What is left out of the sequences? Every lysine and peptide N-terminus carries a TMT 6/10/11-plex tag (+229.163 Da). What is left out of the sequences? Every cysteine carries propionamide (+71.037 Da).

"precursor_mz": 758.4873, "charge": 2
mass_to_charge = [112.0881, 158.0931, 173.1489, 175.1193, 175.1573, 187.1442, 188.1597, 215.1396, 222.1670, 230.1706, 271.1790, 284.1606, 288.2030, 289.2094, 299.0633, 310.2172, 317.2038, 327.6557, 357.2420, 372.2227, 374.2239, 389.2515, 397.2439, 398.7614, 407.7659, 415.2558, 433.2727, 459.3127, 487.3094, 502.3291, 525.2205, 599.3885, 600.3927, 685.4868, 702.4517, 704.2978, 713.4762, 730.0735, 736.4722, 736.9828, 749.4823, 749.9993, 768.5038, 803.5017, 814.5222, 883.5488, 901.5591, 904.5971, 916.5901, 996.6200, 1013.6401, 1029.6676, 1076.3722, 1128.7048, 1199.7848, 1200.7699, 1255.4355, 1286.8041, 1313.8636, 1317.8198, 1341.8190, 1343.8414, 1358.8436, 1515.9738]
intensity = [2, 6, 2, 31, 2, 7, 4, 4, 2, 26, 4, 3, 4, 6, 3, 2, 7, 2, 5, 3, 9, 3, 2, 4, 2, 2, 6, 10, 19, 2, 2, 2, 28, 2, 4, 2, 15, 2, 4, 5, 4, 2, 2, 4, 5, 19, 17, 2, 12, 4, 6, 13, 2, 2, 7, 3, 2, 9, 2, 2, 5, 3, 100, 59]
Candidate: SGLLLTSILTIR 99%
Elemental formula: C66[13C]4H127N16[15N]O19
Calculated mass: 1514.9599 Da
Bonds covered: 11 of 11
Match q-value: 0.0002
Source protein: Myelin-associated glycoprotein (Mag, P20917)
Location: 466-477
Species: Mus musculus
Order taken from the database: none
Peaks accounted for: 112.0881 = imm(R-NH3); 158.0931 = y1-NH3; 175.1193 = y1; 187.1442 = internal LT-CO; 215.1396 = internal LT; 230.1706 = cleaved tag; 271.1790 = y2-NH3; 288.2030 = y2; 289.2094 = a1; 317.2038 = b1; 372.2227 = y3-NH3; 374.2239 = b2; 389.2515 = y3; 415.2558 = internal LLTS; 459.3127 = a3; 487.3094 = b3; 502.3291 = y4; 600.3927 = b4; 685.4868 = a5; 702.4517 = y6; 713.4762 = b5; 749.4823 = p-H2O(2+); 803.5017 = y7; 814.5222 = b6; 883.5488 = b7-H2O; 901.5591 = b7; 916.5901 = y8; 996.6200 = b8-H2O; 1029.6676 = y9; 1199.7848 = y11; 1515.9738 = p

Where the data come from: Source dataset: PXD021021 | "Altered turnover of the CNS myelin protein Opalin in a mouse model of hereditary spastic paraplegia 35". Source organism: Mus musculus. The study asks how loss of fatty acid 2-hydroxylase (FA2H), the cause of spastic paraplegia 35, changes the protein make-up of central nervous system myelin. Brain myelin from wild-type and FA2H knockout mice aged 6, 13 and 17 months was compared by TMT-labelled quantitative proteomics. The sample: material: brain myelin; mixed conditions: wild type and FA2H knockout at 6, 13 and 17 months. Proteins were digested with trypsin. Note that the instrument was LTQ Orbitrap Velos. The peak lists were processed by MaxQuant, which moves fragments of known charge to their 1+ m/z.